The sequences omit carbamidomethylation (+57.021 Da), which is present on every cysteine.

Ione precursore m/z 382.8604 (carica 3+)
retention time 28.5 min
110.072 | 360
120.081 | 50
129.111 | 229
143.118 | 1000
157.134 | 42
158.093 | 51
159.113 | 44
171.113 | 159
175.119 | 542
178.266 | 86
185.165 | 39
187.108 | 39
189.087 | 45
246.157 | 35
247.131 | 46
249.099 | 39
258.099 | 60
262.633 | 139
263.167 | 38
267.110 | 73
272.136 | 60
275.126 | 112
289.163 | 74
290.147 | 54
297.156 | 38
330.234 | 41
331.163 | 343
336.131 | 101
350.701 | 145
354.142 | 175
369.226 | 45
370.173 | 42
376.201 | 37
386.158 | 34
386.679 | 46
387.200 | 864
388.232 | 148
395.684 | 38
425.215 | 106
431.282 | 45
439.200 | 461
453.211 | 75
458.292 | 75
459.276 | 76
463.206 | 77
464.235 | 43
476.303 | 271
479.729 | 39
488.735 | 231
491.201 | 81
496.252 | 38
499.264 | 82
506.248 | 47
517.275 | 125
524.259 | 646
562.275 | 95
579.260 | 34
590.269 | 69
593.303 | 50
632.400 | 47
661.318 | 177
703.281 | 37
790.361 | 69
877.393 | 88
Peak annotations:
y1	175.119
y2	290.147
y3	387.200
y4	524.259
y4^2	262.633
y5	661.318
y5^2	331.163
y6	790.361
y6^2	395.684
y7	877.393
y7^2	439.200
y8^2	488.735
b2	171.113
y1-NH3	158.093
y2-H2O	272.136
y3-NH3	370.173
y4-H2O	506.248
y6-H2O^2	386.679
y8-H2O^2	479.729
a2	143.118
VS-CO internal	159.113
VS internal	187.108
HH-CO internal	247.131
EH-H2O internal	249.099
EH internal	267.110
HH internal	275.126
SEH-H2O internal	336.131
SEH internal	354.142
VSEH internal	453.211
SEHH internal	491.201
immonium H	110.072
Peptide: GLVSEHHPDR 0.99
Mods: none | Formula: C48H75N17O16 | Monoisotopic mass: 1145.5578 Da | Bond coverage: 8 of 9 | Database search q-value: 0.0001 | Taxon: Rhizobium etli

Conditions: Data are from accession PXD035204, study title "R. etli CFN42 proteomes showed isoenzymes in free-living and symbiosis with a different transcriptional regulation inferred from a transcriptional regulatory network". Sample origin: Rhizobium etli CFN 42. Proteins were proteolysed with trypsin. The instrument in this experiment was LTQ; ions were fragmented by HCD.